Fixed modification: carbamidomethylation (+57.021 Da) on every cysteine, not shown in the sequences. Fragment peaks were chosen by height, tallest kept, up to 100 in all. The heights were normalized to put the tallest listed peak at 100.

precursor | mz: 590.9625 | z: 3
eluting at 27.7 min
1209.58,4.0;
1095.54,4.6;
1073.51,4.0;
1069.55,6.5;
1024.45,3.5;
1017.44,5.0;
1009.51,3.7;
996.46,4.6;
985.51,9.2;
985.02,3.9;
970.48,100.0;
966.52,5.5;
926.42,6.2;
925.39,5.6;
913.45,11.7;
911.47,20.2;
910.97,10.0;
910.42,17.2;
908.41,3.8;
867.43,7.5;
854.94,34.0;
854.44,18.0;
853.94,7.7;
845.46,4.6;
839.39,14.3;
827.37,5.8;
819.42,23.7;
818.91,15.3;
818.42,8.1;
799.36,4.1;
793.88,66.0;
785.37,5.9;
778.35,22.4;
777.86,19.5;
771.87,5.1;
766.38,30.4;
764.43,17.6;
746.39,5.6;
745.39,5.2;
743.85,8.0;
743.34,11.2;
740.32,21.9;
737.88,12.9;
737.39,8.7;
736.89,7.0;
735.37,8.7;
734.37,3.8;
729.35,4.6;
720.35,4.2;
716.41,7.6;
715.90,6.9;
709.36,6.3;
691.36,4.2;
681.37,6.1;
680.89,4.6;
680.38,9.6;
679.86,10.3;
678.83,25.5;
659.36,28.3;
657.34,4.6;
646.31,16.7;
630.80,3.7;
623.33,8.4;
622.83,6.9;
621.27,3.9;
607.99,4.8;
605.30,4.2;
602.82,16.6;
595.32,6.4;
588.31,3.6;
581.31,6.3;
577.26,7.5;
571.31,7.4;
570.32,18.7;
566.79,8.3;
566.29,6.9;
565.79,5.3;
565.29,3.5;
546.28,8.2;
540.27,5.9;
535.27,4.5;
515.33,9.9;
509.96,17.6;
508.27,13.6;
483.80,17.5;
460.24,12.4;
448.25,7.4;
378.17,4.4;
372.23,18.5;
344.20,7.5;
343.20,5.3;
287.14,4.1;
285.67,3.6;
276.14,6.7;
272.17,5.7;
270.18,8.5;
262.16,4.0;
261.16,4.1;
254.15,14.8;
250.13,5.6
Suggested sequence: AITEFNEVFQPTPGAK with a sodium ion in place of a proton (+21.982 Da); the site is not settled, 90%
Peak identities: 372.23 [y4], 570.32 [y6], 285.67 [y6^2+], 845.46 [y8], 1095.54 [y10], 1209.58 [y11], 605.30 [y11^2+], 678.83 [y12^2+], 743.34 [y13^2+], 793.88 [y14^2+], 926.42 [b8], 1073.51 [b9], 680.38 [y7-H2O], 681.37 [y7-NH3], 785.37 [y14-NH3^2+], 908.41 [b8-H2O]

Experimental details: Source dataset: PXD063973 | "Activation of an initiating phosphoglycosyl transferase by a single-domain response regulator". The sample was taken from Myxococcus xanthus DK 1622. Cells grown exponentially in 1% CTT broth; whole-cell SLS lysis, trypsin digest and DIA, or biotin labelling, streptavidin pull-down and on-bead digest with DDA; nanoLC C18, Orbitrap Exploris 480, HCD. Peptides were generated by digestion with trypsin. Note that the data were acquired on Orbitrap Exploris 480 with HCD fragmentation.